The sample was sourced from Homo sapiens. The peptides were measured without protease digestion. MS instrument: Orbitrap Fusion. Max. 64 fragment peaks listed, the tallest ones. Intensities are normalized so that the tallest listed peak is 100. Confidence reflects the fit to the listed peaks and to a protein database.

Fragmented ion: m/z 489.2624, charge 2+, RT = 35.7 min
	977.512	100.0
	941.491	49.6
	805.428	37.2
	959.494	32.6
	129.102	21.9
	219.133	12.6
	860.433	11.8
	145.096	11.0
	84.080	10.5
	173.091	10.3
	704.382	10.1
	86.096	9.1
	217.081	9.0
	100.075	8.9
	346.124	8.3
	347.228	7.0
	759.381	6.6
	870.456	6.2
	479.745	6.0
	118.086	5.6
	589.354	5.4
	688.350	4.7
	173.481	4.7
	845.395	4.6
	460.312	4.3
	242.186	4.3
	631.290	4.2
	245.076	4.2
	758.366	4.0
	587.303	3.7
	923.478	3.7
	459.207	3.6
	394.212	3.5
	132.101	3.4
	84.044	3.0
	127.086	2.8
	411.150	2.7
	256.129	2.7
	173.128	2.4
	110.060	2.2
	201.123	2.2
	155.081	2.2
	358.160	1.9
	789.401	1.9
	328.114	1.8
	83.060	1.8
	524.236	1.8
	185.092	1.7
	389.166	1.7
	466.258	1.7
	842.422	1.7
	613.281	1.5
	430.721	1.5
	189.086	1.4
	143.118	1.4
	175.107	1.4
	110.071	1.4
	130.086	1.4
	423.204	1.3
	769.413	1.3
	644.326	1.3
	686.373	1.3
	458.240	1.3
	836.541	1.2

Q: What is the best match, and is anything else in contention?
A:
- ATTDELKTV, 99%

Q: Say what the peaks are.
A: 977.512: precursor; 805.428: y7; 219.133: y2; 860.433: b8; 145.096: a2; 84.080: immonium K-NH3; 173.091: b2; 704.382: y6; 86.096: immonium L/I; 100.075: y1-H2O; 346.124: TDE internal; 347.228: y3; 759.381: b7; 118.086: y1; 589.354: y5; 460.312: y4; 631.290: b6; 459.207: TDEL internal; 394.212: y7-H2O 2+; 84.044: immonium E-H2O; 256.129: b3-H2O; 201.123: y2-H2O; 155.081: b2-H2O; 358.160: DEL internal; 328.114: TDE-H2O internal; 389.166: b4; 842.422: b8-H2O; 613.281: b6-H2O; 430.721: b8 2+; 686.373: y6-H2O
Looks chimeric with: KLDETGNSL, 2+, precursor 488.75. Ions: 132.101: y1; 242.186: b2; 587.303: b5; 644.326: b6; 758.366: b7; 845.395: b8